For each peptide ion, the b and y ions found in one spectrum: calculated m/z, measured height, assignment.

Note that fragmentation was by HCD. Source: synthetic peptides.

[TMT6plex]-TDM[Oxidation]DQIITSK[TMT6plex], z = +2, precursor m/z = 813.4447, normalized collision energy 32
  331.218  31 b1
  376.276  48 y1
  446.245  100 b2
  463.308  59 y2
  564.355  96 y3
  593.280  6 b3
  677.440  77 y4
  708.307  53 b4
  790.524  31 y5
  836.366  22 b5
  918.582  88 y6
  949.450  27 b6
  1033.609  22 y7
  1062.534  24 b7
  1163.582  9 b8
  1180.645  16 y8
  1250.614  6 b9
  1295.671  7 y9

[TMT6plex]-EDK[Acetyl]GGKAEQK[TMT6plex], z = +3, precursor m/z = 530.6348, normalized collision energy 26
  252.671  8 y2^2
  317.192  3 y3^2
  352.711  7 y4^2
  376.276  53 y1
  443.745  10 b6^2
  445.269  1 y6^2
  479.264  12 b7^2
  504.334  100 y2
  543.785  15 b8^2
  607.814  4 b9^2
  633.377  47 y3
  704.414  44 y4

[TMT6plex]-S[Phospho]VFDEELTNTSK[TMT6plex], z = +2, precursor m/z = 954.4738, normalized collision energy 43
  376.276  100 y1
  397.169  49 b1
  463.308  68 y2
  564.355  41 y3
  758.332  10 b4
  779.446  34 y5
  892.530  14 y6
  1021.573  9 y7
  1150.615  6 y8

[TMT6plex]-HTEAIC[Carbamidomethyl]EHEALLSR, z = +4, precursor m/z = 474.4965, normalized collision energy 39
  175.119  33 y1
  184.118  33 b1^2
  234.642  20 b2^2
  262.151  20 y2
  299.163  31 b3^2
  334.682  29 b4^2
  367.229  100 b1
  375.235  30 y3
  391.224  6 b5^2
  403.196  4 b8^3
  413.233  30 y7^2
  446.210  4 b9^3
  468.277  20 b2
  477.754  2 y8^2
  488.319  33 y4
  557.769  30 y9^2
  559.356  82 y5
  597.319  26 b3
  614.311  9 y10^2
  649.830  8 y11^2
  668.357  35 b4
  668.811  6 b9^2
  688.399  71 y6
  704.330  3 b10^2
  781.441  15 b5
  825.458  31 y7
  954.500  13 y8
  1114.531  16 y9

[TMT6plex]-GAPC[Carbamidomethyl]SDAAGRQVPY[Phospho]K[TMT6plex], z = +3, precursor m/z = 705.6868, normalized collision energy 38
  287.192  9 b1
  358.229  32 b2
  358.683  13 y3^2
  376.276  17 y1
  578.807  5 y7^2
  586.788  29 b10^2
  614.326  3 y8^2
  615.312  3 b4
  619.305  3 y2
  649.845  39 y9^2
  650.817  42 b11^2
  700.351  76 b12^2
  702.344  2 b5
  707.358  2 y10^2
  716.358  100 y3
  750.874  4 y11^2
  815.427  14 y4
  817.371  38 b6
  870.392  3 b14^2
  879.416  20 y13^2
  888.408  7 b7
  914.934  3 y14^2
  959.445  4 b8
  1016.467  4 b9

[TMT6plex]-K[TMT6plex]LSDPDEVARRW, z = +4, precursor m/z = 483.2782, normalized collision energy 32
  294.218  2 b1^2
  344.206  11 y5^2
  350.760  2 b2^2
  361.198  1 y2
  394.276  2 b3^2
  408.727  35 y6^2
  451.789  100 b4^2
  500.316  1 b5^2
  514.767  77 y8^2
  523.972  1 b10^3
  557.829  46 b6^2
  615.797  1 y10^2
  622.350  17 b7^2
  672.339  2 y11^2

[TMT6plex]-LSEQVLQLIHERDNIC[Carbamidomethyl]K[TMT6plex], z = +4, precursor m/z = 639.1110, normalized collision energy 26
  650.835  100 y8^2
  687.387  33 b4
  707.377  67 y9^2
  763.919  67 y10^2
  786.456  67 b5
  827.948  67 y11^2

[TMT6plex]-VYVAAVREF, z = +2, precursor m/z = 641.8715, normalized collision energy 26
  166.086  4 y1
  295.129  4 y2
  329.239  46 b1
  451.230  5 y3
  492.302  19 b2
  494.811  46 b7^2
  559.332  51 b8^2
  591.370  19 b3
  621.336  9 y5
  662.407  25 b4
  692.373  23 y6
  733.445  35 b5
  791.441  23 y7
  832.513  22 b6
  954.504  100 y8